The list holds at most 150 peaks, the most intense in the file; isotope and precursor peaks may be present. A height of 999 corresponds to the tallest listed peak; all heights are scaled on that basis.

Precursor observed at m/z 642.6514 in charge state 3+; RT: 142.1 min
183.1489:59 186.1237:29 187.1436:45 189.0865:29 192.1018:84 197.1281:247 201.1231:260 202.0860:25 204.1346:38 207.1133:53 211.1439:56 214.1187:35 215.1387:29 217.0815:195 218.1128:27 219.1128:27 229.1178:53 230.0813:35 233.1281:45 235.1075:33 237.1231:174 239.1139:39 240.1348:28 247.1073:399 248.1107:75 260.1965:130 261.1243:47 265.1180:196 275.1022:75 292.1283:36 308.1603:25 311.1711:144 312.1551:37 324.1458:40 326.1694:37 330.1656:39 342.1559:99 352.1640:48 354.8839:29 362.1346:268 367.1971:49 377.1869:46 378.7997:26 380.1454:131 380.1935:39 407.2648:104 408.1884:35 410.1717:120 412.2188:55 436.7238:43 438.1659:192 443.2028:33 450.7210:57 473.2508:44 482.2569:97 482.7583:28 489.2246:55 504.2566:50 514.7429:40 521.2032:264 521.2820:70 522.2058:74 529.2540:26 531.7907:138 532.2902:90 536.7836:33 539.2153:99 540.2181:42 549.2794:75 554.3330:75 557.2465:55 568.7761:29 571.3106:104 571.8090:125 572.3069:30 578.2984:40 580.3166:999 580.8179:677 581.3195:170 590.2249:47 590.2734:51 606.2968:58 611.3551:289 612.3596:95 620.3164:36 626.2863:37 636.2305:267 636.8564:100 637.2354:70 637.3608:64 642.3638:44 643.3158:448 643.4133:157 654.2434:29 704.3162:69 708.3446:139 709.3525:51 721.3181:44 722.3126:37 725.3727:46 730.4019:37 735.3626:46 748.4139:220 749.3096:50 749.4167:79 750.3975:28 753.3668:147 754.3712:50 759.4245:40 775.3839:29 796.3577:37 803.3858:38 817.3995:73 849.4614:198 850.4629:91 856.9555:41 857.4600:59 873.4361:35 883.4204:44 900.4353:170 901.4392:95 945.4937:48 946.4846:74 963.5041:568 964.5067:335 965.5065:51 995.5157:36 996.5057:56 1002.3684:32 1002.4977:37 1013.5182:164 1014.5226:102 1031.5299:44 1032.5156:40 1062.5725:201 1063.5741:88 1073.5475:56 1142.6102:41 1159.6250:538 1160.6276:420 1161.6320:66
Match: [Glu->pyro-Glu]-EYYTDIPVNTHGFFLK
Estimated confidence: 75%
Neutral mass: 1924.932 Da
Annotation:
- 183.1489: int. IP-CO
- 186.1237: int. VN-CO
- 189.0865: int. TD-CO
- 197.1281: int. PV
- 201.1231: int. DI-CO
- 204.1346: y3^2+
- 211.1439: int. IP
- 214.1187: int. VN
- 217.0815: int. TD
- 229.1178: int. DI
- 237.1231: int. YT-CO
- 239.1139: int. TH
- 247.1073: a2
- 248.1107: a2 M+1
- 260.1965: y2
- 265.1180: int. YT
- 275.1022: b2
- 311.1711: int. PVN
- 312.1551: int. TDI-H2O
- 326.1694: int. DIP
- 330.1656: int. TDI
- 342.1559: int. HGF
- 352.1640: int. GFF
- 362.1346: int. YTD-H2O
- 380.1454: int. YTD
- 407.2648: y3
- 410.1717: a3
- 412.2188: int. PVNT
- 438.1659: b3
- 443.2028: int. THGF
- 473.2508: y8-H2O^2+
- 482.2569: y8^2+
- 482.7583: y8^2+ M+1
- 489.2246: int. HGFF
- 521.2032: b4-H2O
- 522.2058: b4-H2O M+1
- 531.7907: y9^2+
- 532.2902: y9^2+ M+1
- 539.2153: b4
- 540.2181: b4 M+1
- 549.2794: int. PVNTH
- 554.3330: y4
- 571.3106: y10-H2O^2+
- 571.8090: y10-NH3^2+
- 572.3069: y10-NH3^2+ M+1
- 580.3166: y10^2+
- 580.8179: y10^2+ M+1
- 581.3195: y10^2+ M+2
- 606.2968: int. PVNTHG
- 611.3551: y5
- 612.3596: y5 M+1
- 636.2305: b5-H2O
- 636.8564: y11^2+
- 637.2354: b5-H2O M+1
- 637.3608: y11^2+ M+1
- 654.2434: b5
- 748.4139: y6
- 749.3096: b6-H2O
- 749.4167: y6 M+1
- 849.4614: y7
- 850.4629: y7 M+1
- 945.4937: y8-H2O
- 946.4846: y8-NH3
- 963.5041: y8
- 964.5067: y8 M+1
- 965.5065: y8 M+2
- 1062.5725: y9
- 1063.5741: y9 M+1
- 1159.6250: y10
- 1160.6276: y10 M+1
- 1161.6320: y10 M+2

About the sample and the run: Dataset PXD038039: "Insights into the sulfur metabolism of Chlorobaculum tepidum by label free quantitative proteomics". Sample from Chlorobaculum tepidum TLS. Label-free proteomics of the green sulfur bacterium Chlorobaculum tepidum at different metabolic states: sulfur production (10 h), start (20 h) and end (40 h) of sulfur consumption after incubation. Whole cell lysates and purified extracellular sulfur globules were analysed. Recorded for this sample: material: whole cell lysate; time: 40 hours post incubation. The protease here was trypsin. Fragment ions were generated by HCD.